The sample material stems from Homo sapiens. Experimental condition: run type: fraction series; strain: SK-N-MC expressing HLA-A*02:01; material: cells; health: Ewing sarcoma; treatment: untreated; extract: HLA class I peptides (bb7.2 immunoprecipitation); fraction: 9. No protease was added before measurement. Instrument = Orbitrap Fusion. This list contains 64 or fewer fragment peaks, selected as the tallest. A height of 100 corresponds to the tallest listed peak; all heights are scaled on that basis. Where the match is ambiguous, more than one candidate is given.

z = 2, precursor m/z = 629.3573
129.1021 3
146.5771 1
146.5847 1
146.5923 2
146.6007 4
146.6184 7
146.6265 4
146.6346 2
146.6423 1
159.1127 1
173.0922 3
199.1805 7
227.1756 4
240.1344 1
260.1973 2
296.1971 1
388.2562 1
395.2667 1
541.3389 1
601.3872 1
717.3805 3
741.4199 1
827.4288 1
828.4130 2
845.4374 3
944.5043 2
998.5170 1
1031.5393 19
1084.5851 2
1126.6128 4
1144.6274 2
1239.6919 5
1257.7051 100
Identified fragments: 260.1973 -> y2; 388.2562 -> y3; 717.3805 -> y6; 845.4374 -> y7; 944.5043 -> y8; 1031.5393 -> y9; 1144.6274 -> y10; 227.1756 -> b2; 541.3389 -> b5; 741.4199 -> b7; 998.5170 -> b9; 1126.6128 -> b10; 827.4288 -> y7-18; 828.4130 -> y7-17; 296.1971 -> b3-18; 395.2667 -> b4-18; 199.1805 -> a2; 1257.7051 -> precursor
Best hit: ILSVQAEEQKL
Match probability: 0.99
Mods: none | Chemical formula: C55H96N14O19 | Error: +1.9 ppm | Bond coverage: 9 of 10 | Measured neutral mass: 1256.700 Da | Residues the ladder does not order: A6-E7